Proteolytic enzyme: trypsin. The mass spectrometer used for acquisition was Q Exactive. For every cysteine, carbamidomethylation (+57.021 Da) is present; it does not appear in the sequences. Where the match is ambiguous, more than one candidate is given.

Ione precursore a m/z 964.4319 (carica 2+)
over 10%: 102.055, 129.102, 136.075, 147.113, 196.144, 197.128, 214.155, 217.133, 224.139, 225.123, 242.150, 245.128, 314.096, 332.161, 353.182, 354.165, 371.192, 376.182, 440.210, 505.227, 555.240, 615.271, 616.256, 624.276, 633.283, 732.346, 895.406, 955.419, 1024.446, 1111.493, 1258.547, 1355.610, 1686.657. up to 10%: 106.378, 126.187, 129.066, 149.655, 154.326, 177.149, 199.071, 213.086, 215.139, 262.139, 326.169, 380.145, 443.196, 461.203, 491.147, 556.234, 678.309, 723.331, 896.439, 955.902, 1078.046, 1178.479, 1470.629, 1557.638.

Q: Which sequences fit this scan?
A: QLESDPFSEYVQENDK (confidence 99%)

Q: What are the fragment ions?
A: y1 (147.113) | y2 (262.139) | y3 (376.182) | y4 (505.227) | y5 (633.283) | y6 (732.346) | y7 (895.406) | y8 (1024.446) | y9 (1111.493) | y10 (1258.547) | y11 (1355.610) | y11(2+) (678.309) | y12 (1470.629) | b2 (242.150) | b3 (371.192) | y1-H2O (129.102) | y5-H2O (615.271) | y5-NH3 (616.256) | b2-H2O (224.139) | b2-NH3 (225.123) | b3-H2O (353.182) | b3-NH3 (354.165) | b4-H2O (440.210) | b5-H2O (555.240) | a2 (214.155) | p-H2O(2+) (955.419) | int. DP (213.086) | int. PF-CO (217.133) | int. PF (245.128) | int. PFS (332.161) | int. SEY (380.145) | int. PFSE (461.203) | int. PFSEYV (723.331) | Imm-E (102.055) | Imm-Y (136.075)

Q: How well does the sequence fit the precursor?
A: Error in ppm: +0.5 (calculated m/z 964.4314).

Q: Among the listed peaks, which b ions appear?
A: b2 and b3.

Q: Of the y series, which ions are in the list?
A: y1, y2, y3, y4, y5, y6, y7, y8, y9, y10, y11 and y12.